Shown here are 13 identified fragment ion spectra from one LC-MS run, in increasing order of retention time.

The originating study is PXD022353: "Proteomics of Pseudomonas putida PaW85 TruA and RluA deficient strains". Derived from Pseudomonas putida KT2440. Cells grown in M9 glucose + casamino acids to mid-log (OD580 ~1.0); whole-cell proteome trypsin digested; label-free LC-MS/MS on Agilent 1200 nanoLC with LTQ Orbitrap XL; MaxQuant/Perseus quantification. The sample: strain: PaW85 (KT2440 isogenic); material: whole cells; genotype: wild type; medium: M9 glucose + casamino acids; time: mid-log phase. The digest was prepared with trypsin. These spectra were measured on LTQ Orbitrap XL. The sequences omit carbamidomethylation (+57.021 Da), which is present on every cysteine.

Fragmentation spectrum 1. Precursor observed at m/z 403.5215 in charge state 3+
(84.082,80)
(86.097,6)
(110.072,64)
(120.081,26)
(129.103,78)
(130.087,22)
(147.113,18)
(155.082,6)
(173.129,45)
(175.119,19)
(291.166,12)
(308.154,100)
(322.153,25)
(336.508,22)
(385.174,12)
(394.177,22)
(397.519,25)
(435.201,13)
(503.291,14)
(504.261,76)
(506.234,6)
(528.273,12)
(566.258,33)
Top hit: YRDAHSGMSGK (99%)
Modified residues: none; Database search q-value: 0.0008
Fragment ions:
* 84.082 = K-NH3 immonium
* 110.072 = H immonium
* 129.103 = y1-H2O
* 130.087 = y1-NH3
* 147.113 = y1
* 291.166 = y3
* 322.153 = b5++
* 385.174 = b7-H2O++
* 394.177 = b7++
* 397.519 = precursor-H2O+++
* 435.201 = b3
* 506.234 = b4
* 566.258 = y6

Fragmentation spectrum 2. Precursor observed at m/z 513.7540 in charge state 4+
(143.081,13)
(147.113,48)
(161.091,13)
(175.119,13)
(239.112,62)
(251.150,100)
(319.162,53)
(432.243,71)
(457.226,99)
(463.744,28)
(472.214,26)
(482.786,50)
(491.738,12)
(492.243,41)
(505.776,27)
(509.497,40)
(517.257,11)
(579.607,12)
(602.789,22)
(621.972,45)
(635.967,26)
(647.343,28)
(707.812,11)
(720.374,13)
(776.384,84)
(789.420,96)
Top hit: STKLHAHDEANQCKIGDK (90%)
Modified residues: only the fixed ones; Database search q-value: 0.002
Fragment ions:
* 147.113 = y1
* 161.091 = a2
* 319.162 = y3
* 432.243 = y4
* 472.214 = y12+++
* 509.497 = precursor-NH3++++
* 517.257 = y9++
* 602.789 = b11++
* 621.972 = y16+++
* 635.967 = b17+++
* 707.812 = y12++
* 720.374 = y6

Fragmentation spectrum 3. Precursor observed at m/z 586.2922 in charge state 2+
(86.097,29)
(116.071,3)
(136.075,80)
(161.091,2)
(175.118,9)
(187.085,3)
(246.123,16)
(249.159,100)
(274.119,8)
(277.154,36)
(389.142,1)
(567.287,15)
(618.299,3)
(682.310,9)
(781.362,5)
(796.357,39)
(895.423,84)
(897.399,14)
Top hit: YIVNDTQYR (99%)
Modified residues: none; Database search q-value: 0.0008
Fragment ions:
* 86.097 = L/I immonium
* 136.075 = Y immonium
* 175.118 = y1
* 249.159 = a2
* 277.154 = b2
* 567.287 = y4
* 682.310 = y5
* 796.357 = y6
* 895.423 = y7

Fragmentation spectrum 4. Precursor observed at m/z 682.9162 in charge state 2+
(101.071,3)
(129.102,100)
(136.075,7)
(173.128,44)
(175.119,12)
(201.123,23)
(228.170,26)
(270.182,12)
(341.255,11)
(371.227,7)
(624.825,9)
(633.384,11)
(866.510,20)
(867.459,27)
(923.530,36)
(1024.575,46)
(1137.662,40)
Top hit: VKLTGPAPLALER (99%)
Modified residues: none; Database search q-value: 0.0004
Fragment ions:
* 175.119 = y1
* 228.170 = b2
* 341.255 = b3
* 633.384 = y12++
* 866.510 = y8
* 923.530 = y9
* 1024.575 = y10
* 1137.662 = y11

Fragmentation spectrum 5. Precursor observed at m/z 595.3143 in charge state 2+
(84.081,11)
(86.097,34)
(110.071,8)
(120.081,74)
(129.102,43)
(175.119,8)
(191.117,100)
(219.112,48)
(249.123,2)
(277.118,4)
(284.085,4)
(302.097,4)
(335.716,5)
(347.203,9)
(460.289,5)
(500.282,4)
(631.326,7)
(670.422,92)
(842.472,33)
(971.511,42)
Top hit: AFEGDPLLATR (99%)
Modified residues: none; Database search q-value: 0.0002
Fragment ions:
* 86.097 = L/I immonium
* 120.081 = F immonium
* 175.119 = y1
* 191.117 = a2
* 219.112 = b2
* 249.123 = int. FE-CO
* 277.118 = int. FE
* 284.085 = int. EGD-H2O
* 302.097 = int. EGD
* 335.716 = y6++
* 347.203 = y3
* 460.289 = y4
* 670.422 = y6
* 842.472 = y8
* 971.511 = y9

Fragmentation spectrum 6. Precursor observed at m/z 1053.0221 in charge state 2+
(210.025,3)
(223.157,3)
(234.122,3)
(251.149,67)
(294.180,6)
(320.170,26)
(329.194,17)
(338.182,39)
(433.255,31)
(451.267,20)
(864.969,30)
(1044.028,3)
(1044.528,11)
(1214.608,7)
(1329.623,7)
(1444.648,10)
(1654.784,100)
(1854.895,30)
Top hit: LHSLPIDDAALEQACAAPGR (90%)
Modified residues: only the fixed ones; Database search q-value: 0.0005
Fragment ions:
* 223.157 = a2
* 251.149 = b2
* 320.170 = b3-H2O
* 329.194 = y3
* 338.182 = b3
* 433.255 = b4-H2O
* 451.267 = b4
* 1044.028 = precursor-H2O++
* 1329.623 = y13
* 1444.648 = y14
* 1654.784 = y16
* 1854.895 = y18

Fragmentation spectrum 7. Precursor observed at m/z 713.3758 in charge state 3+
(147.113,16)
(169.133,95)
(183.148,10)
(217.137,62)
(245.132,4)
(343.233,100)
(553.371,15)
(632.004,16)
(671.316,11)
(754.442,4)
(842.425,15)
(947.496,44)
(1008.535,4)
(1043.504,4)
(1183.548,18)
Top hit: LMPLHKDLFCESNPIPVK (90%)
Modified residues: only the fixed ones; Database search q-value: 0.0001
Fragment ions:
* 147.113 = y1
* 217.137 = a2
* 245.132 = b2
* 343.233 = y3
* 553.371 = y5
* 632.004 = y16+++
* 754.442 = y7
* 842.425 = y14++
* 947.496 = y16++
* 1043.504 = y9

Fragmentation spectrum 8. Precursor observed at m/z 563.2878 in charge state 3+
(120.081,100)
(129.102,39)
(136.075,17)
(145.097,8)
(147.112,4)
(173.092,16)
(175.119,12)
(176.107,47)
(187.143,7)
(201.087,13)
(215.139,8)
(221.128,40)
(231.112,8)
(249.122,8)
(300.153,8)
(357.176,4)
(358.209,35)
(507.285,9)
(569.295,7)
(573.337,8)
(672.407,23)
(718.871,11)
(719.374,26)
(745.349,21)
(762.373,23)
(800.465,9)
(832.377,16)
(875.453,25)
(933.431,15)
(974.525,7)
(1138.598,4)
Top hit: ATIQDLITSGSQDPNK (90%)
Modified residues: none; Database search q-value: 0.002
Fragment ions:
* 129.102 = y1-H2O
* 145.097 = a2
* 147.112 = y1
* 173.092 = b2
* 358.209 = y3
* 745.349 = y7
* 832.377 = y8
* 933.431 = y9

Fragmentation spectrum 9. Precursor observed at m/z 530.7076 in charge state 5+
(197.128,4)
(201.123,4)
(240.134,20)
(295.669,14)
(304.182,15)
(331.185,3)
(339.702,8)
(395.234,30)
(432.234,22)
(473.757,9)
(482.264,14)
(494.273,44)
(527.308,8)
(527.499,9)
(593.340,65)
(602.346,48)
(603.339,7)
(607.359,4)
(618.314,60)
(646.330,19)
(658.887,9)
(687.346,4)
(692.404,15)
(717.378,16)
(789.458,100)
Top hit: KVIEHAVADLEKITGQKPVVTFAR (90%)
Modified residues: none; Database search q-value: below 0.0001
Fragment ions:
* 197.128 = int. PV
* 201.123 = int. VT
* 295.669 = b5-NH3++
* 304.182 = b5++
* 331.185 = b6-NH3++
* 339.702 = b6++
* 395.234 = y7++
* 473.757 = b9-NH3++
* 482.264 = b9++
* 494.273 = y4
* 527.308 = precursor-NH3^5
* 593.340 = y5
* 602.346 = y11++
* 603.339 = b11++
* 607.359 = b5
* 658.887 = y12++
* 692.404 = y6
* 789.458 = y7

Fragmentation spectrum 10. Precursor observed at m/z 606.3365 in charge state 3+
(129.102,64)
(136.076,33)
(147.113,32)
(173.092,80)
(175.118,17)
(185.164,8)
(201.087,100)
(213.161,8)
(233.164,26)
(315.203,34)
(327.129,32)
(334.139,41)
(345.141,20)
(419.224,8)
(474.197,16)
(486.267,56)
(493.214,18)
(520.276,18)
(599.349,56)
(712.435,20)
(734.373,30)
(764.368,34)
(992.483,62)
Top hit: FYRPAEVELLIGNPAK (90%)
Modified residues: none; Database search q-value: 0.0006
Fragment ions:
* 129.102 = y1-H2O
* 136.076 = Y immonium
* 147.113 = y1
* 173.092 = int. AE-CO
* 201.087 = int. AE
* 315.203 = y3
* 486.267 = y5
* 599.349 = y6
* 712.435 = y7
* 764.368 = b6
* 992.483 = b8

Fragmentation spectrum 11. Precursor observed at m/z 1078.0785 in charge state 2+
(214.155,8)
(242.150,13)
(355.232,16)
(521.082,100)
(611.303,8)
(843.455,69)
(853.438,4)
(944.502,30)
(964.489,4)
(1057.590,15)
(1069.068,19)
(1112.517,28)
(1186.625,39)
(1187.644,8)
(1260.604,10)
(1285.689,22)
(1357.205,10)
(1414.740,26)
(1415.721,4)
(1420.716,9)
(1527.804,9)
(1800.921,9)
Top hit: QLLSGELEVELTPQGTLAEK (90%)
Modified residues: none; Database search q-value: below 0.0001
Fragment ions:
* 214.155 = a2
* 242.150 = b2
* 355.232 = b3
* 611.303 = b6-NH3
* 843.455 = y8
* 853.438 = b8-NH3
* 944.502 = y9
* 1057.590 = y10
* 1069.068 = precursor-H2O++
* 1186.625 = y11
* 1285.689 = y12
* 1414.740 = y13
* 1800.921 = y17

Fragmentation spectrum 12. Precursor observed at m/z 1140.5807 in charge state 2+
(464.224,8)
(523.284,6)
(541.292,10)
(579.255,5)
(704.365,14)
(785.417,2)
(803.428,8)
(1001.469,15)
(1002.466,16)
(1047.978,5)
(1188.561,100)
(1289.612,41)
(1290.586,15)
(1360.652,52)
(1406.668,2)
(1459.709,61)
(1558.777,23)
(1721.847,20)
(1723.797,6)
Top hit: STVGTLYVVATPIGNLDDMSAR (90%)
Modified residues: none; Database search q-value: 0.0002
Fragment ions:
* 464.224 = y4
* 541.292 = b6-H2O
* 579.255 = y5
* 704.365 = b7-H2O
* 803.428 = b8-H2O
* 1188.561 = y11
* 1289.612 = y12
* 1360.652 = y13
* 1459.709 = y14
* 1558.777 = y15
* 1721.847 = y16

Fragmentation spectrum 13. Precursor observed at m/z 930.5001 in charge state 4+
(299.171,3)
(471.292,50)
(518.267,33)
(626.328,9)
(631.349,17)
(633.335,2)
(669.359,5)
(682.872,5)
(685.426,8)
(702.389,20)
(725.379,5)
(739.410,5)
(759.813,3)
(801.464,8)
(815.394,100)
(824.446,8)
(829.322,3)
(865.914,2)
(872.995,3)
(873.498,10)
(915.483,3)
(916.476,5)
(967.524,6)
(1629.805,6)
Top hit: FHAANALVAVAADLLALTLLTPPGEFDADVAIGSAQR (90%)
Modified residues: none; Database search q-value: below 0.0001
Fragment ions:
* 518.267 = y5
* 626.328 = b13++
* 631.349 = y6
* 682.872 = b14++
* 702.389 = y7
* 725.379 = b7
* 739.410 = b15++
* 801.464 = y8
* 815.394 = y16++
* 824.446 = b8
* 865.914 = y17++
* 872.995 = b18-H2O++
* 873.498 = b18-NH3++
* 916.476 = y9
* 1629.805 = y16
Probable second peptide in the scan: NALEQLGQIVADQLENGAEITLPGIGK (3+), giving b3 299.171, y5 471.292, b6 669.359, y7 685.426, b9 967.524